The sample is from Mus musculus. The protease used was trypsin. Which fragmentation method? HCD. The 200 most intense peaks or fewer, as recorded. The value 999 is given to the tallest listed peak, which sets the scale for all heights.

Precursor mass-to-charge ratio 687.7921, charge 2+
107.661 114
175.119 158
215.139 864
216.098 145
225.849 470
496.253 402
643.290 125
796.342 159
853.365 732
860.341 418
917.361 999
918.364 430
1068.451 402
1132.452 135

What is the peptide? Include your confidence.
ELSQGGC(cam)M(ox)SSFR (prob. 0.99)

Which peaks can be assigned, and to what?
175.12 y1 | 215.14 a2 | 216.10 SQ internal | 496.25 y4 | 643.29 y5 | 796.34 y7-CH4SO | 853.37 y8-CH4SO | 860.34 y7 | 917.36 y8 | 918.36 y8 M+1 | 1068.45 y10-CH4SO | 1132.45 y10

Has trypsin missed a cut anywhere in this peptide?
Zero missed sites.

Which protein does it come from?
Transmembrane protein 209 (Tmem209, Q8BRG8), residues 416 to 427.